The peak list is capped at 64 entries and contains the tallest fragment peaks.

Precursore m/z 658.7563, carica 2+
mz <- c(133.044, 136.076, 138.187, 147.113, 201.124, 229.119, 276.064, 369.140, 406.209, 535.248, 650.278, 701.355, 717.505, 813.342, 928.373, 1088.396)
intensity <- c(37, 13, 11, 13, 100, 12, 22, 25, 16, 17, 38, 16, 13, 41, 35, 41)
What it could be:
  DIC[Carbamidomethyl]DYDESSGR	almost certain, 99%
Modifications: carbamidomethylation on C3
Chemical formula: C51H77N15O24S
Explained intensity: 83%
Backbone bonds with an ion: 6 of 10
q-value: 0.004
Protein: Dipeptidyl peptidase 4 (DPP4, P27487)
Residues: 326-336
Species: Homo sapiens
Termini: one end was not made by the enzyme
Interpreted peaks: a2 at 201.124 | y9 at 1088.396 | y7 at 813.342 | y6 at 650.278 | Imm-C(cam) at 133.044 | y8 at 928.373 | C[Carbamidomethyl]D internal at 276.064 | y5 at 535.248 | y4 at 406.209 | Imm-Y at 136.076 | b2 at 229.119

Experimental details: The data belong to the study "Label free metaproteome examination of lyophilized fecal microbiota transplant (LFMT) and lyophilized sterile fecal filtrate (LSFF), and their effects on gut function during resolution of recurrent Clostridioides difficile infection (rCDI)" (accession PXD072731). Material from Homo sapiens was analysed. Digestion enzyme: trypsin. The instrument was Orbitrap Exploris 480, and the fragmentation method was HCD.